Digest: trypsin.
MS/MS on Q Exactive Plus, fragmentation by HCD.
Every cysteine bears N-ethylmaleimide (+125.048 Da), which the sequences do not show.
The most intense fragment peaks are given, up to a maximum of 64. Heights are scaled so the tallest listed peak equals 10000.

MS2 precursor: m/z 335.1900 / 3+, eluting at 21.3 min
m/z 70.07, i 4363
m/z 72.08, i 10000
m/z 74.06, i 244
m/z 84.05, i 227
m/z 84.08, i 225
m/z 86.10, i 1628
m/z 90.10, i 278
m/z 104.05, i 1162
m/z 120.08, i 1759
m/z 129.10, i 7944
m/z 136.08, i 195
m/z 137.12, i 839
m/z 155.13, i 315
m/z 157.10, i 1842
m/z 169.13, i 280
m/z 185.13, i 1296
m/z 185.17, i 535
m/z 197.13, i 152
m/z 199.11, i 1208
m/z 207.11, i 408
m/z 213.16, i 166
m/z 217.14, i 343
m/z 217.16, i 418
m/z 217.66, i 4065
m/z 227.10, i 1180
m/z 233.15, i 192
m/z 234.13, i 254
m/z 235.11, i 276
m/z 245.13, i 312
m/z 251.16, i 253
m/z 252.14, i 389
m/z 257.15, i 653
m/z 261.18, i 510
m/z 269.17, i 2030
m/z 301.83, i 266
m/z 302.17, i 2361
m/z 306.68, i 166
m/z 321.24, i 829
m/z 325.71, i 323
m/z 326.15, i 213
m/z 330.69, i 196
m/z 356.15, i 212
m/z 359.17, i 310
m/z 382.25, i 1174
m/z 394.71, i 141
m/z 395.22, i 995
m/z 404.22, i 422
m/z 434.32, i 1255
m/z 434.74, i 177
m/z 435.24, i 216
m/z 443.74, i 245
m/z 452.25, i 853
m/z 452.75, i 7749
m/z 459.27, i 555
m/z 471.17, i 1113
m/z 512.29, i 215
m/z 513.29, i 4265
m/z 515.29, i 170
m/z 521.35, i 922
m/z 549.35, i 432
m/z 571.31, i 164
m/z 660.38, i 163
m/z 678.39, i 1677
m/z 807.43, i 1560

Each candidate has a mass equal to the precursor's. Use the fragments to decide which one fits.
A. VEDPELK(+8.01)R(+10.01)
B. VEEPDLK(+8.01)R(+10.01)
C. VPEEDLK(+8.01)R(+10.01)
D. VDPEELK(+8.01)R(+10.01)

(C)

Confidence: 0.99
Fragment annotation: [(70.07, "immonium P"), (72.08, "immonium V"), (84.05, "immonium E-H2O"), (86.10, "immonium L/I"), (169.13, "a2"), (185.13, "y1"), (197.13, "b2"), (199.11, "internal PE-CO"), (217.66, "y3(2+)"), (227.10, "internal PE"), (302.17, "y7(3+)"), (321.24, "y2"), (330.69, "y5-H2O(2+)"), (356.15, "internal PEE"), (395.22, "y6-H2O(2+)"), (404.22, "y6(2+)"), (434.32, "y3"), (443.74, "y7-H2O(2+)"), (452.75, "y7(2+)"), (471.17, "internal PEED"), (549.35, "y4"), (660.38, "y5-H2O"), (678.39, "y5"), (807.43, "y6")]